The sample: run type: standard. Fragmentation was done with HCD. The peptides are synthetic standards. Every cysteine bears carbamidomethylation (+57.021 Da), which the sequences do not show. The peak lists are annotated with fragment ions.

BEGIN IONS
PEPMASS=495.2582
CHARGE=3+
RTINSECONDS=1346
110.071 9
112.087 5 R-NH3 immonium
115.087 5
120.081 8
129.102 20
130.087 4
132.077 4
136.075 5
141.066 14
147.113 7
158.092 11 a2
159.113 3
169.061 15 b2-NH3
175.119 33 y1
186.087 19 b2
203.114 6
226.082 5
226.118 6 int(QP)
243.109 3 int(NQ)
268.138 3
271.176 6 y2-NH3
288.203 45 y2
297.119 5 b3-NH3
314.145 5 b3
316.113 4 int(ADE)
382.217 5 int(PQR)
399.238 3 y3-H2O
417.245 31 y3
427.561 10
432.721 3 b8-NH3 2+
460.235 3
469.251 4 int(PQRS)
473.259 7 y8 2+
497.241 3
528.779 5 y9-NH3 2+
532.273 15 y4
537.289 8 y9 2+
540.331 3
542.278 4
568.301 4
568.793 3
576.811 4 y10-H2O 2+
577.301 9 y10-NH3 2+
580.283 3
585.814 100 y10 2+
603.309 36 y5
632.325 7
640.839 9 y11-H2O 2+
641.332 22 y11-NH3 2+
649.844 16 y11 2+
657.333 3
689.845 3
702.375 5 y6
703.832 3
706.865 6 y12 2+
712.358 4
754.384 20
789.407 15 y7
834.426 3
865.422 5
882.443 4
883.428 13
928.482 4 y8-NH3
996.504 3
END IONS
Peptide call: ANQPQRSVADELR (confidence 0.99)
PTMs: none; Precursor mass error: -0.8 ppm; Intensity explained: 70%; Order taken from the database: none